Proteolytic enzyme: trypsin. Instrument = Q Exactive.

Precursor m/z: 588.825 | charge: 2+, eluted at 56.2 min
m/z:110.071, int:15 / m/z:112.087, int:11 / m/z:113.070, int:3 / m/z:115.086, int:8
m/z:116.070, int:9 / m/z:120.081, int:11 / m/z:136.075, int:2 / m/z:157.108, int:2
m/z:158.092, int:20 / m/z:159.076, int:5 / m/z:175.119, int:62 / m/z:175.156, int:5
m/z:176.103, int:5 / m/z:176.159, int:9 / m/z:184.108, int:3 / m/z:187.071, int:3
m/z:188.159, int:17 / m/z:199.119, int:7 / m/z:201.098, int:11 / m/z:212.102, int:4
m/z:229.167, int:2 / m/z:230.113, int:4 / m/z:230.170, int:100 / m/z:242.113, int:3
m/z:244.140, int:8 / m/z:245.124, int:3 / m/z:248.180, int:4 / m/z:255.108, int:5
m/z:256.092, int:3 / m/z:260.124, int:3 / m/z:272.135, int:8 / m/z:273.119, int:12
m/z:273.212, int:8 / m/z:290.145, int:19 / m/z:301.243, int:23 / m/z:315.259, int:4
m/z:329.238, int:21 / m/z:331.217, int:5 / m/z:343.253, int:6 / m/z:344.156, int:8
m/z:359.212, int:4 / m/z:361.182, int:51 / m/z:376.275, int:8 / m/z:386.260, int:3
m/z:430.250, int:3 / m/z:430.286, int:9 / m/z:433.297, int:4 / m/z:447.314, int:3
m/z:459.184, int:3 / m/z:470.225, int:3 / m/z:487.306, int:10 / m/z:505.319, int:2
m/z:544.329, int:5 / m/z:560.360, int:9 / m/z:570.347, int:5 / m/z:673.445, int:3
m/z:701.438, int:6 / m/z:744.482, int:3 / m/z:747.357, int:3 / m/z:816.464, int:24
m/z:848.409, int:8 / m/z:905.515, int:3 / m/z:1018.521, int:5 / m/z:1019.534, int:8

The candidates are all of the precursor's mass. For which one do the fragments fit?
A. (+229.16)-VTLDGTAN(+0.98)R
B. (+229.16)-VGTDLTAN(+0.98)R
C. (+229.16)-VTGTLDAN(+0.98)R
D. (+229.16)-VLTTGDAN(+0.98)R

Final answer: C, (+229.16)-VTGTLDAN(+0.98)R.

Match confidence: almost certain, 99%
Peak identities: 112.087: imm(R-NH3) | 157.108: y1-H2O | 158.092: y1-NH3 | 159.076: int TG | 175.119: y1 | 187.071: int DA | 230.170: cleaved tag | 242.113: int TGT-H2O | 260.124: int TGT | 272.135: y2-H2O | 273.119: y2-NH3 | 290.145: y2 | 301.243: a1 | 329.238: b1 | 344.156: y3-NH3 | 361.182: y3 | 430.286: b2 | 459.184: y4-NH3 | 487.306: b3 | 570.347: b4-H2O | 673.445: a5 | 701.438: b5 | 747.357: y7 | 816.464: b6 | 848.409: y8